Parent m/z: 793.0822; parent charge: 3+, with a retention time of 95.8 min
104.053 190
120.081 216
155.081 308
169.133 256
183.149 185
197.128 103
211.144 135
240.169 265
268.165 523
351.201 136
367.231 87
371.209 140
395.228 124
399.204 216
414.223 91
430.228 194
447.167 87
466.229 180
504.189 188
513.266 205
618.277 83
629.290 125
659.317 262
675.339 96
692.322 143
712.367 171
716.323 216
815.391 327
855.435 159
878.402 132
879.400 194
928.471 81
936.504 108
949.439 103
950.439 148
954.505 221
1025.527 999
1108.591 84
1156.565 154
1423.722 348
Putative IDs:
1. QIGISC[Carbamidomethyl]PVVPGIMPIVSYN[Deamidated]GFK (99%)
Modifications: carbamidomethylation on C6 and deamidation on N19; Theoretical neutral mass: 2376.2222 Da; Intensity explained: 74%; Protein's organism: Marchantia polymorpha; Measured neutral mass: 2376.225 Da
Marked peaks: 1025.527 = y(9) | 268.165 = int PGI | 1423.722 = y(13) | 815.391 = y(7) | 155.081 = int PG | 659.317 = b(6) | 169.133 = int PV-CO | 954.505 = b(9) | 716.323 = y(6) | 399.204 = int PGIM | 120.081 = imm F | 513.266 = y(9)++ | 104.053 = imm M | 183.149 = int PI-CO | 466.229 = y(4) | 712.367 = y(13)++ | 855.435 = b(8) | 1156.565 = y(10) | 351.201 = y(3) | 211.144 = int PI | 629.290 = y(5) | 395.228 = b(4)-NH3 | 197.128 = int PV | 367.231 = int VPGI | 928.471 = y(8)

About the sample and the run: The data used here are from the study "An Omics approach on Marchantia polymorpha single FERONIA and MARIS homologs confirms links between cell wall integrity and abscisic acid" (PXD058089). The biological source of the sample is Marchantia polymorpha. Experimental condition: run type: fraction series; material: thallus with rhizoids; pooled conditions: Tak-1, Tak-2, Mpfer-1, Mpmri-1; extract: strong cation exchange fractionation; fraction: SCX fraction 5. Proteolysis was carried out with trypsin. Tandem mass spectra were obtained on Q Exactive Plus by means of HCD fragmentation.